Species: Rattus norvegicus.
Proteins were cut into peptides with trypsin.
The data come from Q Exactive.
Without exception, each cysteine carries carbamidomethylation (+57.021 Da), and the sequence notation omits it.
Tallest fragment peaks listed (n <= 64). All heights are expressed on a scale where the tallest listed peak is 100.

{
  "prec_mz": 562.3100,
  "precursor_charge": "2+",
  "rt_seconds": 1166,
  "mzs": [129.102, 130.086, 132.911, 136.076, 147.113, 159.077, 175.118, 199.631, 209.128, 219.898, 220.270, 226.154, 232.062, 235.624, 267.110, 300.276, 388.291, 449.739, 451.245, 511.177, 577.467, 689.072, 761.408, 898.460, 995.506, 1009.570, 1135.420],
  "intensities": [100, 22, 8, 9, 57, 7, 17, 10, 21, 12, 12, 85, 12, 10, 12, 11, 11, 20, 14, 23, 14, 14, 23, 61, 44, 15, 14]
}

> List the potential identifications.
KPHEEDKLK, confident, 98%

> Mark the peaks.
147.113 y1, 388.291 y3, 761.408 y6, 898.460 y7, 449.739 y7^2, 995.506 y8, 226.154 b2, 129.102 y1-18, 130.086 y1-17, 209.128 b2-17, 267.110 internal-HE, 511.177 internal-HEED